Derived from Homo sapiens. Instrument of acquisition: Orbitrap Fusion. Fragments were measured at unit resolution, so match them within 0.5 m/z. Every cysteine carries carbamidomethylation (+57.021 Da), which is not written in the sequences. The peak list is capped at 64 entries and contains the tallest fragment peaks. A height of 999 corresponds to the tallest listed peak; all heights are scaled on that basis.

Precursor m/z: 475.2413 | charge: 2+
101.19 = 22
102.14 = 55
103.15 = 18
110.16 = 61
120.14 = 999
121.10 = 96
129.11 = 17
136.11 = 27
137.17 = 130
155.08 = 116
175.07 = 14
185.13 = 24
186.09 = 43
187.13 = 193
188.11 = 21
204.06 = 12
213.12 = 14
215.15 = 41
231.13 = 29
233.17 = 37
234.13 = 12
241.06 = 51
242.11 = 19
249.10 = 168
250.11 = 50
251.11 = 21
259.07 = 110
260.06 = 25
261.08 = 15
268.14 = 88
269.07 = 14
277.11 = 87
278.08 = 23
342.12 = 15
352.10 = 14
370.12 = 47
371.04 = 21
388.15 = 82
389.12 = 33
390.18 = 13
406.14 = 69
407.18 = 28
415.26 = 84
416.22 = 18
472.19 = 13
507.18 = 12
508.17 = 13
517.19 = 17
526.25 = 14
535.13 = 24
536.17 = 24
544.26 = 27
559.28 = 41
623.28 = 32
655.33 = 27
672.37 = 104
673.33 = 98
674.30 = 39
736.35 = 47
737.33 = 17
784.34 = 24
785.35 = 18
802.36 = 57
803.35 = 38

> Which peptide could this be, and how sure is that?
FEEEFIK(+8.01), near certain

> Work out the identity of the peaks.
* 137.17 = y1-H2O+
* 155.08 = y1+
* 249.10 = a2+
* 259.07 = b2-H2O+
* 268.14 = y2+
* 277.11 = b2+
* 388.15 = b3-H2O+
* 406.14 = b3+
* 415.26 = y3+
* 416.22 = y3+ iso1
* 535.13 = b4+
* 544.26 = y4+
* 655.33 = y5-H2O+
* 673.33 = y5+
* 674.30 = y5+ iso1
* 784.34 = y6-H2O+
* 802.36 = y6+
* 803.35 = y6+ iso1

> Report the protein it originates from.
Sorting nexin-9 (SNX9, Q9Y5X1), residues 319 to 325.

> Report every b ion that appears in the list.
b2, b3 and b4.

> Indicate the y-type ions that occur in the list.
y1, y2, y3, y4, y5 and y6.

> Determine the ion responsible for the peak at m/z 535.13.
m/z 535.13: b4+, the first 4 residues (FEEE), charge 1+.